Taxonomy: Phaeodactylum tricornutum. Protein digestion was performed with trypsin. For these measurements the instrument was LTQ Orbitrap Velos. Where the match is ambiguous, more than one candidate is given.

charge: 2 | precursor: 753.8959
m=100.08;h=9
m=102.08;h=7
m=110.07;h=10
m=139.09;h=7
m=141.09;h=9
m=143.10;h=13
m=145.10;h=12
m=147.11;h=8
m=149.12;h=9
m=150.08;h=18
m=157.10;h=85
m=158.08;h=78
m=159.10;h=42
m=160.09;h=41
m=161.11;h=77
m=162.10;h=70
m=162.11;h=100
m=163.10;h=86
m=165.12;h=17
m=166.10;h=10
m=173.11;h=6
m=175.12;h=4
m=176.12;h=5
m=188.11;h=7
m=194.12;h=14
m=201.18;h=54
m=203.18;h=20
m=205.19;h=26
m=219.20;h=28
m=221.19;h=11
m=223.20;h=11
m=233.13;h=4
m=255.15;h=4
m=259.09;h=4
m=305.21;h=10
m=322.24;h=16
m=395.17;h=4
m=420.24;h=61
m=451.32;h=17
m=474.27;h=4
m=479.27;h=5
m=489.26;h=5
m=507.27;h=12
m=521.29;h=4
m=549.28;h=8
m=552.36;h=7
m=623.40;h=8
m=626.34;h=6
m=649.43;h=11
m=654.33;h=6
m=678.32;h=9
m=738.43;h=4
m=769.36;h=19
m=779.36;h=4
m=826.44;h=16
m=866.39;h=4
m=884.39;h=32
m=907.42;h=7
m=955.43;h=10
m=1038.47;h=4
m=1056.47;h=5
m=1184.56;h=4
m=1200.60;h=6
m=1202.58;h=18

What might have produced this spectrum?
(itraq8)-DSFDDATK(itraq8) (prob. 99%)

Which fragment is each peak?
  451.32 y1
  552.36 y2
  623.40 y3
  738.43 y4
  420.24 b1
  507.27 b2
  654.33 b3
  769.36 b4
  884.39 b5
  955.43 b6
  1056.47 b7
  489.26 b2-18
  866.39 b5-18
  1038.47 b7-18
  479.27 a2
  626.34 a3
  305.21 whole tag

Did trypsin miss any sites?
Zero missed sites.

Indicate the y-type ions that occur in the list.
y1, y2, y3 and y4.